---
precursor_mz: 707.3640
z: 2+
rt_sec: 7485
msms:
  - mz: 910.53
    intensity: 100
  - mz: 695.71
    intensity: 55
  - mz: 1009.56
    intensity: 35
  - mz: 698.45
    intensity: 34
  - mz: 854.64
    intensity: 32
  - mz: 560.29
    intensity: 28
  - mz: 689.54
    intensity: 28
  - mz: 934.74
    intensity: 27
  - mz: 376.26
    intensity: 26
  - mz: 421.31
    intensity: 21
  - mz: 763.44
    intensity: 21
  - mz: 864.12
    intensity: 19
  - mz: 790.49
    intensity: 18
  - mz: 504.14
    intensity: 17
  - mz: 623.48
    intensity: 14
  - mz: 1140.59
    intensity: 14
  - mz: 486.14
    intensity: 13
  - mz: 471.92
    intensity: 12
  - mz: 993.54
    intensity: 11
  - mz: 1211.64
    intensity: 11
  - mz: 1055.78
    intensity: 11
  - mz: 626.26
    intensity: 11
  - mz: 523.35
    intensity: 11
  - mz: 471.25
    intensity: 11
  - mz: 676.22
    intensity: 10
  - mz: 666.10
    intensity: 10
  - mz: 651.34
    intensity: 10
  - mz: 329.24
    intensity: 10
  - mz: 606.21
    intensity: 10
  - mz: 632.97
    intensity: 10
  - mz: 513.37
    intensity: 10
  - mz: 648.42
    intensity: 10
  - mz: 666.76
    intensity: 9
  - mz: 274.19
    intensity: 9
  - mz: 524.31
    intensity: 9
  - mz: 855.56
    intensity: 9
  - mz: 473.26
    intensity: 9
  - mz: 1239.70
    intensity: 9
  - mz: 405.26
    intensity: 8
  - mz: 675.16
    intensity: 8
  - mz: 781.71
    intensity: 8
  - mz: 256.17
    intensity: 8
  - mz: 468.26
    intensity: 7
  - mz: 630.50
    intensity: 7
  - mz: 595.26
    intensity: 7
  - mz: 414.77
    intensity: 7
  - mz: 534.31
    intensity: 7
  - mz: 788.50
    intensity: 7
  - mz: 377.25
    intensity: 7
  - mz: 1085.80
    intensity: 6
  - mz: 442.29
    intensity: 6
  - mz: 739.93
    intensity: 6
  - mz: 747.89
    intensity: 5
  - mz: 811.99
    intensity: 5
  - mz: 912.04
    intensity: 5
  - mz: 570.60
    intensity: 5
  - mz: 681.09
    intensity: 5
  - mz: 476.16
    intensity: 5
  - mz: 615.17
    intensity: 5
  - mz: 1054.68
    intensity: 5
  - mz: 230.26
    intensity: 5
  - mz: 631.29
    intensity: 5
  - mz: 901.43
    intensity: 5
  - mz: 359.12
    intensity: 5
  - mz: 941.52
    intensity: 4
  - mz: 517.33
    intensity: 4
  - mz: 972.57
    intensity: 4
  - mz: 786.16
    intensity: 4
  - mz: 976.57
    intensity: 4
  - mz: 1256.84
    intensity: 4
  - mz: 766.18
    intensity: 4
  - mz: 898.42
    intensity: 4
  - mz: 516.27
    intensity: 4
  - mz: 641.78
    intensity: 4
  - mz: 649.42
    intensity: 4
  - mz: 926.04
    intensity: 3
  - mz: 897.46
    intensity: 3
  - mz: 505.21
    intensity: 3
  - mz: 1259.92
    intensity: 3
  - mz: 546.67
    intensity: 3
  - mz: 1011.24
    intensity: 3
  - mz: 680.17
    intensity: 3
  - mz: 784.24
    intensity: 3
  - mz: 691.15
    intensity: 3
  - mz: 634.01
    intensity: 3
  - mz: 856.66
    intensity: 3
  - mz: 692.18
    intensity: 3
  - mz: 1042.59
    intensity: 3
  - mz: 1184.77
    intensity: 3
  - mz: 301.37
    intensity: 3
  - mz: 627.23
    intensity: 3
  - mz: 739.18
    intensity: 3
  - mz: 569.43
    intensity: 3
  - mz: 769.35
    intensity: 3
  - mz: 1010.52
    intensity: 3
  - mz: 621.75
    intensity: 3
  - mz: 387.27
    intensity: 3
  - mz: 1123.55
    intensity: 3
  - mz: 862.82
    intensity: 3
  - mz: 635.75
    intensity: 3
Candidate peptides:
- TTAMVFDNLFVR	high, 99%
Monoisotopic mass: 1412.7122 Da; Mass error: +0.9 ppm; Explained intensity: 35%; Backbone bonds with an ion: 8 of 11; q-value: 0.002; Measured neutral mass: 1412.713 Da
Ion assignments:
274.19: b3 or y2
387.27: b4-H2O
405.26: b4
421.31: y3
504.14: b5
505.21: b5 M+1
517.33: y4-NH3
534.31: y4
630.50: y5-H2O
648.42: y5
649.42: y5 M+1
651.34: b6
698.45: precursor-H2O++
763.44: y6
910.53: y7
976.57: b9-NH3
993.54: b9
1009.56: y8
1010.52: y8 M+1
1140.59: y9 or b10
1211.64: y10
1239.70: b11

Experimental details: The biological material was derived from Paratrimastix pyriformis. Sample conditions: material: cells; tmt channels: differential centrifugation subcellular fractions (LOPIT). The sample was digested using trypsin. Fragmentation: CID; instrument: Orbitrap Fusion. Fragment m/z values are accurate only to about 0.5.